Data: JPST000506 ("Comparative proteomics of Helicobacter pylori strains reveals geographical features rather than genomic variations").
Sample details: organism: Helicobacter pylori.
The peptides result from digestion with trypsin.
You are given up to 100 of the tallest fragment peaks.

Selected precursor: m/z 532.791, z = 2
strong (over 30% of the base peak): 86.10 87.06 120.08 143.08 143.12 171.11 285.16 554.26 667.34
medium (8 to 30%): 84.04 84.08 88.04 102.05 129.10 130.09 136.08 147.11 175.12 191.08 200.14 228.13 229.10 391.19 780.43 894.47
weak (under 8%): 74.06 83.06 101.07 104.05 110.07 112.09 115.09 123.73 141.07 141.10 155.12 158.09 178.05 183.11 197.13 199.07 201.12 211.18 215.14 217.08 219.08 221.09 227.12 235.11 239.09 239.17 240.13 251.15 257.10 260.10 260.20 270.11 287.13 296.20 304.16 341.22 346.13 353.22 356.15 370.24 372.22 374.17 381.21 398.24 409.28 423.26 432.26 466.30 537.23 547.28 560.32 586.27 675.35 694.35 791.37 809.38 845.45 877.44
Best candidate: GLNLLYSER
Posterior probability: 99%
PTMs: none
Share of listed intensity explained: 69%
Order not shown by the fragments: G1-L2
Interpreted peaks:
immonium E-H2O: 84.04
immonium L/I: 86.10
immonium N: 87.06
immonium E: 102.05
immonium R-NH3: 112.09
immonium Y: 136.08
a2: 143.12
y1-NH3: 158.09
b2: 171.11
y1: 175.12
internal-SE-H2O: 199.07
internal-LN-CO: 200.14
internal-SE: 217.08
internal-LN: 228.13
b3: 285.16
y2-NH3: 287.13
y2: 304.16
internal-LNL: 341.22
a4: 370.24
y3-NH3: 374.17
b4-NH3: 381.21
y3: 391.19
b4: 398.24
y4-NH3: 537.23
y4: 554.26
y5: 667.34
y6: 780.43
y7-NH3: 877.44
y7: 894.47